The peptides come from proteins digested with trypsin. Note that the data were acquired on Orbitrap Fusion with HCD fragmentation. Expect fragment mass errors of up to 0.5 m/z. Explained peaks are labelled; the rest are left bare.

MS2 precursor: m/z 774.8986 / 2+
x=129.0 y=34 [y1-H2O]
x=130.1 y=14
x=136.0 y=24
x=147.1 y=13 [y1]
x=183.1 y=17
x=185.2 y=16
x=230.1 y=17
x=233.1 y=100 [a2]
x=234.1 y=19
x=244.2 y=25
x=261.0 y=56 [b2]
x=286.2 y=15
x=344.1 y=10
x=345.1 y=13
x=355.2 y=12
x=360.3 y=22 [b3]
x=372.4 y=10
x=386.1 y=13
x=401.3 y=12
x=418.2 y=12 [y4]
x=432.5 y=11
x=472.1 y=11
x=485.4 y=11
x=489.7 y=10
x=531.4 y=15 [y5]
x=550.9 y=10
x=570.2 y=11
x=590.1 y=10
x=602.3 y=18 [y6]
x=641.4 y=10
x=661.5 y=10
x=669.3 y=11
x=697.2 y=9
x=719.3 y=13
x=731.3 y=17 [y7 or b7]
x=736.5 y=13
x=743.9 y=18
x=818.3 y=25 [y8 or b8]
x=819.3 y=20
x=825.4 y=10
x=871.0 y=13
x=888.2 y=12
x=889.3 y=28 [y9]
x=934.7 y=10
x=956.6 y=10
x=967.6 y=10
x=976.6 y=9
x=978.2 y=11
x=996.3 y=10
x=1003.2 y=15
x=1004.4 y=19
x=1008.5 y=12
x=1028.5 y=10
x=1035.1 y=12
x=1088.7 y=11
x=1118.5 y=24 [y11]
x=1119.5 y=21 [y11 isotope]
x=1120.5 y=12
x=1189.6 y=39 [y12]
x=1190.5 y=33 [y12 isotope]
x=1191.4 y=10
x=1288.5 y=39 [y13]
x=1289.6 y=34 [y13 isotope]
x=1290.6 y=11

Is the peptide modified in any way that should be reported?
None.

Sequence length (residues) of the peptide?
15 residues.

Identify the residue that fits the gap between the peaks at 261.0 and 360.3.
Between the peaks lies a gap of 99.3, matching valine (V), for which the residue mass is 99.1.

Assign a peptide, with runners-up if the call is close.
FIVADNASEALEAAK, probability 0.99

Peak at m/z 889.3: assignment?
That peak, m/z 889.3, is y9: the last 9 residues (ASEALEAAK), charge 1+.

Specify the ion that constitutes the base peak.
m/z 233.1 is due to a2, that is, the first 2 residues (FI), charge 1+, minus CO.

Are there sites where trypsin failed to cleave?
No, none.